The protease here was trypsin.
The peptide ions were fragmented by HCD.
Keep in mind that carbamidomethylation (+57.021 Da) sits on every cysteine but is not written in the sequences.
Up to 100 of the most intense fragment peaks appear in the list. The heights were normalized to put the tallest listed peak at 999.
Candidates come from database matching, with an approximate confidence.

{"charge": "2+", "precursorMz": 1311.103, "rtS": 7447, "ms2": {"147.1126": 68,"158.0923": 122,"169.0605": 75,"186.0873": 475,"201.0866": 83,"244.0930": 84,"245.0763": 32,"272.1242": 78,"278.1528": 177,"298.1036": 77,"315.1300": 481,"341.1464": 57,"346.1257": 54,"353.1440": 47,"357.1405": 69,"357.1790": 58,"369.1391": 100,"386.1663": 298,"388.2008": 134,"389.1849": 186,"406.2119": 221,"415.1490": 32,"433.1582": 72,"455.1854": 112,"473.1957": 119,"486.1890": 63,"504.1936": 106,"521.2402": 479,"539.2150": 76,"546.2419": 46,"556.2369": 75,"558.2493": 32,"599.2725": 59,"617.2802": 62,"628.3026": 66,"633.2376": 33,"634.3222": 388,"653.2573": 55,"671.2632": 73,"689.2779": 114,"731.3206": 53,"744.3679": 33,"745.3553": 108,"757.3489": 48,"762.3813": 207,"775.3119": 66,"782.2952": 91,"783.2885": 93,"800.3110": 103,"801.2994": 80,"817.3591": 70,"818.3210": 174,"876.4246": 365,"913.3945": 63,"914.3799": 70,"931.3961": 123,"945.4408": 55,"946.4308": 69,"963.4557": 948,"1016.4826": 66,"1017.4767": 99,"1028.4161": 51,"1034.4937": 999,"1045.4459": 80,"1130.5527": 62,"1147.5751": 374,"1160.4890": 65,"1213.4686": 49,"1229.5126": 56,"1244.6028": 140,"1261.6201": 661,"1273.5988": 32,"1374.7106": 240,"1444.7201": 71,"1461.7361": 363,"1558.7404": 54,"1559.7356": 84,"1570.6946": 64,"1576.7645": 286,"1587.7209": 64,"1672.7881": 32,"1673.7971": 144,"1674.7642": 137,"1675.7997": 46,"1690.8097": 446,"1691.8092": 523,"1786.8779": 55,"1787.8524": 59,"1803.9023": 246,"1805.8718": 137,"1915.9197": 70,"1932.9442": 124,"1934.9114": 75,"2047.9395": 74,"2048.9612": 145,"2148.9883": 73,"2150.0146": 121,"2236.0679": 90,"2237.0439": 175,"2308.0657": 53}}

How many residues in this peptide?
Peptide length = 24 residues.

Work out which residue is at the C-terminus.
K, lysine.

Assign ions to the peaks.
y1 +K at 147.1126, y2 +M at 278.1528, y3 +Q at 406.2119, y4 +D at 521.2402, y5 +L at 634.3222, y6 +Q at 762.3813, y7 +N at 876.4246, y8 +S at 963.4557, y9 +A at 1034.4937, y10 +L at 1147.5751, y11 +N at 1261.6201, y12 +L at 1374.7106, y13 +S at 1461.7361, y14 +D at 1576.7645, y15 +N at 1690.8097, y16 +L at 1803.9023, y17 +E at 1932.9442, y18 +D at 2047.9395, y19 +T at 2148.9883, y20 +S at 2236.0679, b2 +NA at 186.0873, b3 +E at 315.1300, b4 +A at 386.1663, b5 +S at 473.1957, b7 +TD at 689.2779, b8 +E at 818.3210, b9 +L at 931.3961, b10 +N at 1045.4459, b15 at 1587.7209, y3-H2O at 388.2008, y3-NH3 at 389.1849, y6-H2O at 744.3679, y6-NH3 at 745.3553, y8-H2O at 945.4408, y8-NH3 at 946.4308, y9-H2O at 1016.4826, y9-NH3 at 1017.4767, y10-NH3 at 1130.5527, y11-NH3 at 1244.6028, y13-NH3 at 1444.7201, y14-H2O at 1558.7404, y14-NH3 at 1559.7356, y15-H2O at 1672.7881, y15-NH3 at 1673.7971, y16-NH3 at 1786.8779, y17-NH3 at 1915.9197, b2-NH3 at 169.0605, b3-NH3 at 298.1036, b4-NH3 at 369.1391, b5-H2O at 455.1854, b6-H2O at 556.2369, b7-H2O at 671.2632, b8-H2O at 800.3110, b8-NH3 at 801.2994, b9-H2O at 913.3945, b9-NH3 at 914.3799, b10-NH3 at 1028.4161, b15-NH3 at 1570.6946, a2 at 158.0923, int AE at 201.0866, int DQ at 244.0930, int DE at 245.0763, int AEA at 272.1242, int TDE at 346.1257, int ELN at 357.1790, int STDE at 433.1582, y15 iso1 at 1691.8092

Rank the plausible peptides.
#1 NAEASTDELNDSLNLASNQLDQMK - 0.99